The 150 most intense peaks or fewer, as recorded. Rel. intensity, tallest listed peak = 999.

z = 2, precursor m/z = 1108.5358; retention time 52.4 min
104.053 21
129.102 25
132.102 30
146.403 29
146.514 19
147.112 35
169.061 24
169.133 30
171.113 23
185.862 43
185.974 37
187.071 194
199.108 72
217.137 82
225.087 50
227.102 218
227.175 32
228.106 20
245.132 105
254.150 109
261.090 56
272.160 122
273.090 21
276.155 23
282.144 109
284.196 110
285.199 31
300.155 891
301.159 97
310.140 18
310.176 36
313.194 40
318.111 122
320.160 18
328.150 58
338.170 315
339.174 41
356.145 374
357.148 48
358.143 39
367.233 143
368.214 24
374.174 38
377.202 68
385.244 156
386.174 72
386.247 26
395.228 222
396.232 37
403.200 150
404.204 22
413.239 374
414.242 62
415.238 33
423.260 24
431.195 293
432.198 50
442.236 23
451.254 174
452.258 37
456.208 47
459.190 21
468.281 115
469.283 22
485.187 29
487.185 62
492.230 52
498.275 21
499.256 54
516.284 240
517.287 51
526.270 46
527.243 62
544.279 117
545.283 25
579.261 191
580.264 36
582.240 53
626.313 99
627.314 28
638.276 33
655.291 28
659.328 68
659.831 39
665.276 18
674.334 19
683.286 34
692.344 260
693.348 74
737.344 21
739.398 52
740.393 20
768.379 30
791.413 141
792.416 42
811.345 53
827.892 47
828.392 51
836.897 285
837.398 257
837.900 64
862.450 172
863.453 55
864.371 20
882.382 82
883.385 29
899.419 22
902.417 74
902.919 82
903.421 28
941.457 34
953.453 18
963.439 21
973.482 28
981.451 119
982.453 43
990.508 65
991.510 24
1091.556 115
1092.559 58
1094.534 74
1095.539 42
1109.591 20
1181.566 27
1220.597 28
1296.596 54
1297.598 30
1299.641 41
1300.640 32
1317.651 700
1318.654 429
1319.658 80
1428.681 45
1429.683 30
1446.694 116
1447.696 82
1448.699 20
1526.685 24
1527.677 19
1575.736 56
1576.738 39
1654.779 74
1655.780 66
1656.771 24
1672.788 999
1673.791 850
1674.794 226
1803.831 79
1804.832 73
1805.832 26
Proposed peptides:
1. EGILMPEEPETQAVLSDTEK	almost certain
Molecular formula: C94H154N22O37S; Error: +0.2 ppm; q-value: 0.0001; Protein match: Titin (TTN, Q8WZ42); Organism: Homo sapiens; Precursor neutral mass: 2215.057 Da; Residues whose order the peaks leave open: E1-G2
Fragment assignments:
147.112	y1
276.155	y2
377.202	y3
492.230	y4
579.261	y5
692.344	y6
791.413	y7
862.450	y8
990.508	y9
1091.556	y10
1220.597	y11
1317.651	y12
659.328	y12^2
1446.694	y13
1575.736	y14
1672.788	y15
836.897	y15^2
1803.831	y16
902.417	y16^2
187.071	b2
300.155	b3
413.239	b4
544.279	b5
899.419	b8
129.102	y1-18
674.334	y6-18
973.482	y9-17
1299.641	y12-18
1428.681	y13-18
1654.779	y15-18
827.892	y15-18^2
169.061	b2-18
282.144	b3-18
395.228	b4-18
526.270	b5-18
272.160	a3
385.244	a4
516.284	a5
171.113	internal GI
199.108	internal PE-28
217.137	internal LM-28
227.102	internal PE
227.175	internal IL
245.132	internal LM
284.196	internal GIL
310.140	internal PET-18
328.150	internal PET
356.145	internal PEE
358.143	internal MPE
415.238	internal GILM
456.208	internal PETQ
485.187	internal EEPE
487.185	internal MPEE
527.243	internal PETQA
582.240	internal PEEPE
626.313	internal PETQAV
683.286	internal PEEPET
104.053	imm. M
228.106	internal PE M+1
285.199	internal GIL M+1
301.159	b3 M+1
357.148	internal PEE M+1
386.247	a4 M+1
396.232	b4-18 M+1
414.242	b4 M+1
517.287	a5 M+1
545.283	b5 M+1
580.264	y5 M+1
627.314	internal PETQAV M+1
659.831	y12^2 M+1
693.348	y6 M+1
792.416	y7 M+1
828.392	y15-18^2 M+1
837.398	y15^2 M+1
837.900	y15^2 M+2
863.453	y8 M+1
902.919	y16^2 M+1
903.421	y16^2 M+2
991.510	y9 M+1
1092.559	y10 M+1
1300.640	y12-18 M+1
1318.654	y12 M+1
1319.658	y12 M+2
1429.683	y13-18 M+1
1447.696	y13 M+1
1448.699	y13 M+2
1576.738	y14 M+1
1655.780	y15-18 M+1
1656.771	y15-18 M+2
1673.791	y15 M+1
1674.794	y15 M+2
1804.832	y16 M+1
1805.832	y16 M+2

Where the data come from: The sample material stems from Homo sapiens. Conditions of this sample: material: right atrium biopsy; clinical group: mitral valve regurgitation; fraction: 2. Digestion: trypsin. The spectra come from Q Exactive, and fragmentation was by HCD.